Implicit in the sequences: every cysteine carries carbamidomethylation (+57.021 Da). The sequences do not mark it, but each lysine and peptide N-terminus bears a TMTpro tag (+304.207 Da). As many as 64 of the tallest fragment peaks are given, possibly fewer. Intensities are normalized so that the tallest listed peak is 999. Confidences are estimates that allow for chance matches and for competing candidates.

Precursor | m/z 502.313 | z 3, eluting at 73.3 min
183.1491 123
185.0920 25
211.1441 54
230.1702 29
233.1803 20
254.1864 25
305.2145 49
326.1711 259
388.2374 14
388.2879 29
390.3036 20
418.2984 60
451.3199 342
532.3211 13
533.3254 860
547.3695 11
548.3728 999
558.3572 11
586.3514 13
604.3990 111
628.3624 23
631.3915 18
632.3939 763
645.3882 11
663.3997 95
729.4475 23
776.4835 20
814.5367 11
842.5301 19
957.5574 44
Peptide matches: {"LDVPLDPK": 0.99}
Calculated mass: 1503.9158 Da
Backbone bonds with an ion: 7 of 7
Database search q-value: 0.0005
Measured neutral mass: 1503.917 Da
Assignments:
183.1491,PL-CO internal
211.1441,PL internal
305.2145,tag ion
326.1711,PLD internal
390.3036,a1
418.2984,b1
451.3199,y1
533.3254,b2
548.3728,y2
604.3990,a3
632.3939,b3
645.3882,y3-H2O
663.3997,y3
729.4475,b4
776.4835,y4
814.5367,a5
842.5301,b5
957.5574,b6

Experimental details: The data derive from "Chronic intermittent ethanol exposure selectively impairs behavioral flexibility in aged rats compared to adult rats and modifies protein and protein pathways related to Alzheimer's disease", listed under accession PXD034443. The biological source of the sample is Rattus norvegicus. Experimental condition: material: hippocampus; time: aged (70 weeks old at start); tmt mix: ethanol gavage and water gavage rats; fraction: 4. Proteolysis was carried out with trypsin. Acquisition instrument: Q Exactive HF.